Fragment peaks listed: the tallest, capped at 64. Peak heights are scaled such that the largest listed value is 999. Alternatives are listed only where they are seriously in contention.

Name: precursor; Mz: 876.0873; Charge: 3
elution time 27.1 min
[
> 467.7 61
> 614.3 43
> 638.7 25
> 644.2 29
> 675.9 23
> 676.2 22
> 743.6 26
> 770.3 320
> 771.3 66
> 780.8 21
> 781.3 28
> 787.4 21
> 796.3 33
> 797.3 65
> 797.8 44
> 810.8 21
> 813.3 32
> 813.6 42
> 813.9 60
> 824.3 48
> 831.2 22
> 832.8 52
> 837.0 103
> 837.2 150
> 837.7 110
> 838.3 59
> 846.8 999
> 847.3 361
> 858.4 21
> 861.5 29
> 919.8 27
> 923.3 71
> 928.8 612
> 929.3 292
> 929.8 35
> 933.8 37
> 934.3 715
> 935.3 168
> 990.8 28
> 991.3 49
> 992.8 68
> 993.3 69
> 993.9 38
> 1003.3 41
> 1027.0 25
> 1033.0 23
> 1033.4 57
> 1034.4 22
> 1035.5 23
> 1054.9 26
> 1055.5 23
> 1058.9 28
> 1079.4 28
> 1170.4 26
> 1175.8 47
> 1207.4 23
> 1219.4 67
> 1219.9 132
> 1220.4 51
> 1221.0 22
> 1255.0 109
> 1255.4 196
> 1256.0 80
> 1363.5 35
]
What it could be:
1. GVQKEDIPPADLSDQVPDTESETR	90%
Modifications: none
Mass error: -0.2 ppm
Share of listed intensity explained: 56%
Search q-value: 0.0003
Species: Homo sapiens
Precursor neutral mass: 2625.240 Da
Residues whose order the peaks leave open: G1-I7, P8-A10, D11-L12, D14-Q15, D18-R24
Peak labels: 846.8 = b16^2, 934.3 = y8, 928.8 = y17^2, 770.3 = b7, 935.3 = y8 isotope, 837.2 = y7, 837.7 = b16-18^2, 771.3 = b7 isotope, 797.3 = b15^2, 467.7 = y8^2, 1033.4 = y9, 1363.5 = y12, 796.3 = y14^2, 638.7 = y11^2, 675.9 = b13^2, 1035.5 = b10, 1034.4 = y9 isotope

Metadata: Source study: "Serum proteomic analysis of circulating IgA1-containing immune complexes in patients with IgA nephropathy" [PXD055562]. Sample from Homo sapiens. Proteolytic enzyme: trypsin. Acquisition: CID on LTQ Orbitrap Velos. MS2 resolution: low (0.5 m/z tolerance).